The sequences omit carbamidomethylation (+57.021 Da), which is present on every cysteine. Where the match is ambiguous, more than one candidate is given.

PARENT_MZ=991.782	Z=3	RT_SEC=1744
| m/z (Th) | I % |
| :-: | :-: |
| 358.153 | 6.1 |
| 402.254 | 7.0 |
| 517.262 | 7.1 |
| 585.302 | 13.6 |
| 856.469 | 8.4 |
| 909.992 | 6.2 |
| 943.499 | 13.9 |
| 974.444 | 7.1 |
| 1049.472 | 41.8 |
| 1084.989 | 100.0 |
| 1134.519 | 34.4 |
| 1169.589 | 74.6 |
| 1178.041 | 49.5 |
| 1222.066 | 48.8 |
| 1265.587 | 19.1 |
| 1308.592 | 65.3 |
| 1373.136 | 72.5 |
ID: EVESSSSVADSSSSSSSGFPESPNKDINR, 90%
Share of listed intensity explained: 70% | Cleavages seen: 8 of 28 | Species: Arabidopsis thaliana | Observed mass: 2972.324 Da
Labelled peaks: 856.469 (y7); 943.499 (y8); 1169.589 (y10); 585.302 (y10²⁺); 1049.472 (y20²⁺); 1084.989 (y21²⁺); 1134.519 (y22²⁺); 1178.041 (y23²⁺); 1308.592 (y26²⁺)

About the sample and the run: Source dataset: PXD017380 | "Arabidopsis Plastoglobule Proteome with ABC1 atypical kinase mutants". The origin of the sample is Arabidopsis thaliana. Conditions of this sample: strain: Col-0; time: 2.5 weeks growth; medium: soil, 16 hour photoperiod. The proteins had been digested by trypsin. MS instrument: Q Exactive.